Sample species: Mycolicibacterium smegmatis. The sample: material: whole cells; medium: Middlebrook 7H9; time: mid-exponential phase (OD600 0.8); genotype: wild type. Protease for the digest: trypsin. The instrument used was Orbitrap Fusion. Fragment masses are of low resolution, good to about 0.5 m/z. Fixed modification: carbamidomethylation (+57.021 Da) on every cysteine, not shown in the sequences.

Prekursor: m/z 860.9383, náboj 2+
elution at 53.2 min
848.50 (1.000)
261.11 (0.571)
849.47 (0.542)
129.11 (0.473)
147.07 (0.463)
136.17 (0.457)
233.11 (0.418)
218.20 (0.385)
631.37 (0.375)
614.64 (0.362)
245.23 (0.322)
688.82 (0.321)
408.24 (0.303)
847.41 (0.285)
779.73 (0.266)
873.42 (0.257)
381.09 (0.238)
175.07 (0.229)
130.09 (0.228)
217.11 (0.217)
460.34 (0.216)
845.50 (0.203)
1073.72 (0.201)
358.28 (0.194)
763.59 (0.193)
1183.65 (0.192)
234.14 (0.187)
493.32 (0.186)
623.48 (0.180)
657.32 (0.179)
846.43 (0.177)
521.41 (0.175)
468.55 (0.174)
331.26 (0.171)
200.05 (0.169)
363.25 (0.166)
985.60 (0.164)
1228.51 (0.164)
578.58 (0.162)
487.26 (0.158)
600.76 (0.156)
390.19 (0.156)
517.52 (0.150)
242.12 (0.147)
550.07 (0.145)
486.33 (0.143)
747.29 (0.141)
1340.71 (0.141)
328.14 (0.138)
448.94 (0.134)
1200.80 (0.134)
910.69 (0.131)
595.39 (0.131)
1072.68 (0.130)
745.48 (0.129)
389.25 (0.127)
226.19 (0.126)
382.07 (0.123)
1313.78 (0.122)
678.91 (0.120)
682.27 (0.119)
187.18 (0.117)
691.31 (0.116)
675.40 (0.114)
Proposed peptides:
  YPFLQSHPQYELAK, firm
Modified residues: none | Elemental formula: C82H117N19O22 | Precursor mass error: -0.0 ppm | Explained intensity: 48% | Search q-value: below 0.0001 | Protein match: O-succinylhomoserine sulfhydrylase (metZ, I7FEA6) | Organism: Mycolicibacterium smegmatis | Residues the ladder does not order: Y1-P2, P8-Q9
Matched peaks:
848.50 (1.000) "y7"
261.11 (0.571) "b2"
849.47 (0.542) "y7 13C"
129.11 (0.473) "y1-H2O"
147.07 (0.463) "y1"
136.17 (0.457) "?"
233.11 (0.418) "a2"
218.20 (0.385) "y2"
631.37 (0.375) "b5-H2O or b10²⁺"
614.64 (0.362) "?"
245.23 (0.322) "?"
688.82 (0.321) "?"
408.24 (0.303) "b3"
847.41 (0.285) "?"
779.73 (0.266) "?"
873.42 (0.257) "b7"
381.09 (0.238) "?"
175.07 (0.229) "?"
130.09 (0.228) "?"
217.11 (0.217) "?"
460.34 (0.216) "y4"
845.50 (0.203) "a7"
1073.72 (0.201) "?"
358.28 (0.194) "?"
763.59 (0.193) "?"
1183.65 (0.192) "y10-NH3"
234.14 (0.187) "?"
493.32 (0.186) "a4 or y8²⁺"
623.48 (0.180) "y5"
657.32 (0.179) "y11²⁺"
846.43 (0.177) "?"
521.41 (0.175) "b4"
468.55 (0.174) "?"
331.26 (0.171) "y3"
200.05 (0.169) "?"
363.25 (0.166) "?"
985.60 (0.164) "y8"
1228.51 (0.164) "?"
578.58 (0.162) "?"
487.26 (0.158) "?"
600.76 (0.156) "y10²⁺"
390.19 (0.156) "b3-H2O"
517.52 (0.150) "?"
242.12 (0.147) "?"
550.07 (0.145) "?"
486.33 (0.143) "?"
747.29 (0.141) "?"
1340.71 (0.141) "?"
328.14 (0.138) "?"
448.94 (0.134) "?"
1200.80 (0.134) "?"
910.69 (0.131) "?"
595.39 (0.131) "?"
1072.68 (0.130) "y9"
745.48 (0.129) "?"
389.25 (0.127) "?"
226.19 (0.126) "?"
382.07 (0.123) "?"
1313.78 (0.122) "y11"
678.91 (0.120) "?"
682.27 (0.119) "?"
187.18 (0.117) "?"
691.31 (0.116) "?"
675.40 (0.114) "?"